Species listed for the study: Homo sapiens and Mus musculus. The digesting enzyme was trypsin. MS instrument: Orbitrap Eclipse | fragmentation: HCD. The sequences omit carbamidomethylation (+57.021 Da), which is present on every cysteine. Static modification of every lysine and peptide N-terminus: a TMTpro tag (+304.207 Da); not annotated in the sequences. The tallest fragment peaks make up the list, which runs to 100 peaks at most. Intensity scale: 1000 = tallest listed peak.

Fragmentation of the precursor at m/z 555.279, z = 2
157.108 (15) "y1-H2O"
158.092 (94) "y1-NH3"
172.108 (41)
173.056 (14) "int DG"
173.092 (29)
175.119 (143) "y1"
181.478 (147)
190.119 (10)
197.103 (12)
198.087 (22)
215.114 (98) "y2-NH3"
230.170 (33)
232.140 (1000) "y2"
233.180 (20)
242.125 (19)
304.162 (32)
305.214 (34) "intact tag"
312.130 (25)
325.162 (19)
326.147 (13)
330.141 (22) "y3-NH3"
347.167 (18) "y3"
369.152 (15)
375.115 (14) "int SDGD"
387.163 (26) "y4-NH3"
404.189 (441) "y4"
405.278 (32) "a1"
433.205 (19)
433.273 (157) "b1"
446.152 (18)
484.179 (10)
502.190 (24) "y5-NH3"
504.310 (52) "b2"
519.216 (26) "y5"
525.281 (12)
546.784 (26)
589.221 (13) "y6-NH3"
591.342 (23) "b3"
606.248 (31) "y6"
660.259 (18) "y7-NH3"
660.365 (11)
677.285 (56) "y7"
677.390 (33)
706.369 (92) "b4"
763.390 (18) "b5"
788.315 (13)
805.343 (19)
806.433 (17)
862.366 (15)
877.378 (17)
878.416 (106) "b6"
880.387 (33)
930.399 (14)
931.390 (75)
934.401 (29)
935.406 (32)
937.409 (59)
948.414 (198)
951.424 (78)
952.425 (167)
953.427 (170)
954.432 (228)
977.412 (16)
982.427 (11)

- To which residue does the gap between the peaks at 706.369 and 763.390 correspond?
  The step is 57.021; glycine (G) has residue mass 57.021 and matches it.

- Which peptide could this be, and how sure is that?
  QASDGDGR, 0.99

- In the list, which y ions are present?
  y1, y2, y3, y4, y5, y6 and y7.